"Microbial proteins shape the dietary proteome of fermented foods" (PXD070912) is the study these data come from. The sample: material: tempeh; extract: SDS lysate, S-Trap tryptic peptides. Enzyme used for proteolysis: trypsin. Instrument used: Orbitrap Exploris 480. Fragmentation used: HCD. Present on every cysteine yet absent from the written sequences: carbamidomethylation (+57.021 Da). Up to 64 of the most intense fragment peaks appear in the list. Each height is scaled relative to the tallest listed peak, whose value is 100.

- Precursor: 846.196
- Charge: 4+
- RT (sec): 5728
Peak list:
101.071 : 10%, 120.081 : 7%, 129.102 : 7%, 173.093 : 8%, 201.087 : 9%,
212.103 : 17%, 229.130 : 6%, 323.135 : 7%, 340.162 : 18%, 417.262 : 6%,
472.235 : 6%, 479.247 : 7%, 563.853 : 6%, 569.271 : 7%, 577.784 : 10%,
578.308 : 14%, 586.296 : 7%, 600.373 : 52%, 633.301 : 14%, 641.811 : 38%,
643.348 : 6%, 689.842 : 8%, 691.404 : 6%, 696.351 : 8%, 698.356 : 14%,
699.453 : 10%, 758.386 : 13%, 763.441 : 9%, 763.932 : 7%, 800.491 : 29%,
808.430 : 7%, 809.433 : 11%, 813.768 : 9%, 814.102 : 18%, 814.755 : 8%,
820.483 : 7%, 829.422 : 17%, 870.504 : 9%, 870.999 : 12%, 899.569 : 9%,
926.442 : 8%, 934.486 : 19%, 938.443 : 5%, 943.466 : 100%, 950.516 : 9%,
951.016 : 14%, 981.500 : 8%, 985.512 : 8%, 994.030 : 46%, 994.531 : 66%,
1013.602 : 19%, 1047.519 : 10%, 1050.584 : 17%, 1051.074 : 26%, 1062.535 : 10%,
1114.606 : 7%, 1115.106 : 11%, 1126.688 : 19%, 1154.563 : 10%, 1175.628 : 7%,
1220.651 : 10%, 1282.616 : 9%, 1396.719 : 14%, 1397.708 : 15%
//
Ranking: {"FRLPEDANPNQISCTLENGVLNVTVPKVEK": 0.99}
PTMs: only the fixed ones
Molecular formula: C147H241N41O48S
Calculated mass: 3380.7398 Da
Matched intensity: 73%
Bonds covered: 15 of 29
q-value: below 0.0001
Precursor neutral mass: 3380.755 Da
Residues the ladder does not order: R2-L3, P4-D6, P9-N10, T15-L16, E17-V20, N22-V23, T24-V25, P26-K30
Explained peaks: b8 (943.466), y18²⁺ M+1 (994.531), y5 (600.373), y18²⁺ (994.030), b11²⁺ (641.811), y7 (800.491), y10 (1126.688), y9 (1013.602), y22³⁺ M+1 (814.102), int. PNQ (340.162), int. NP (212.103), y19²⁺ (1050.584), b7 (829.422), y17²⁺ M+1 (951.016), b12²⁺ (698.356), b11-NH3²⁺ (633.301), b6 (758.386), y16²⁺ M+1 (870.999), y29⁴⁺ (809.433), y20²⁺ M+1 (1115.106), b10²⁺ (577.784), b10 (1154.563), Imm-Q (101.071), y14²⁺ (763.441), b11 (1282.616), y16²⁺ (870.504), y17²⁺ (950.516), y22³⁺ (813.768), y18-NH3²⁺ (985.512), b8-NH3 (926.442), b12-NH3²⁺ (689.842), y1-H2O (129.102), y20²⁺ (1114.606), b10-NH3²⁺ (569.271), Imm-F (120.081), y10²⁺ (563.853), b3 (417.262), b8²⁺ (472.235)